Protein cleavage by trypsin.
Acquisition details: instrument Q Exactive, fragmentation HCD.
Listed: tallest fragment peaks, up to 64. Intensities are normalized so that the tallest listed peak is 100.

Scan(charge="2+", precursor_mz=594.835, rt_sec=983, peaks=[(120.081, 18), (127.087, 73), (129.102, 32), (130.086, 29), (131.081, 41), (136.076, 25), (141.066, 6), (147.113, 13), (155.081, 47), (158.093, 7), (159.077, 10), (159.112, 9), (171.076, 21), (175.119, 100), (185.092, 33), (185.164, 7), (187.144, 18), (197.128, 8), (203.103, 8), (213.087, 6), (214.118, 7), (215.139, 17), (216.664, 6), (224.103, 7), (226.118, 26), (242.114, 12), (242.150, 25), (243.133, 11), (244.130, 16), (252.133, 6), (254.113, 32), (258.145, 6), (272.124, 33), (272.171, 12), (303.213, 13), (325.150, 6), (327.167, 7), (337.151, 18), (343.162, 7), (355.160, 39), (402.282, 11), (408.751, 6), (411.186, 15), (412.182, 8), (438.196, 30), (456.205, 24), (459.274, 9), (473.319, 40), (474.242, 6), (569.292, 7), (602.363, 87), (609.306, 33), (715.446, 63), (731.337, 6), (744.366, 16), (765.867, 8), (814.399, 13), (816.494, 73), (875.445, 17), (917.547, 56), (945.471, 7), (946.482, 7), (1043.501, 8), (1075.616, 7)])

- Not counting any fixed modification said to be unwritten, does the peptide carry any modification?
  Yes, it bears acetylation on the N-terminus.

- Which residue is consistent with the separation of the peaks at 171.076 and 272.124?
  They sit 101.048 apart, and that matches threonine (T) (residue mass 101.048).

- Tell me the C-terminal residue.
  Arginine [R].

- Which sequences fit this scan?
  [Acetyl]-AGTTTIEAVKR
Confidence: 99%
Other contenders: none

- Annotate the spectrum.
  y(1) at 175.12, y(5) at 602.36, y(7) at 816.49, y(6) at 715.45, y(8) at 917.55, internal-GT-CO at 131.08, y(4) at 473.32, b(4)-H2O at 355.16, internal-TT-H2O at 185.09, b(3) at 272.12, b(3)-H2O at 254.11, b(5)-H2O at 456.21, b(2) at 171.08, internal-TI-CO at 187.14, internal-TI at 215.14, a(3) at 244.13, y(2) at 303.21, internal-IE at 243.13, y(3) at 402.28, internal-GT at 159.08, y(8)++ at 459.27, internal-TT at 203.10, internal-TI-H2O at 197.13, y(1)-NH3 at 158.09, b(6)-H2O at 569.29, y(10) at 1075.62, y(7)++ at 408.75, internal-GT-H2O at 141.07

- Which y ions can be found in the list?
  y1, y2, y3, y4, y5, y6, y7, y8 and y10.

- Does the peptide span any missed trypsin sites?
  The count is 1, after K10.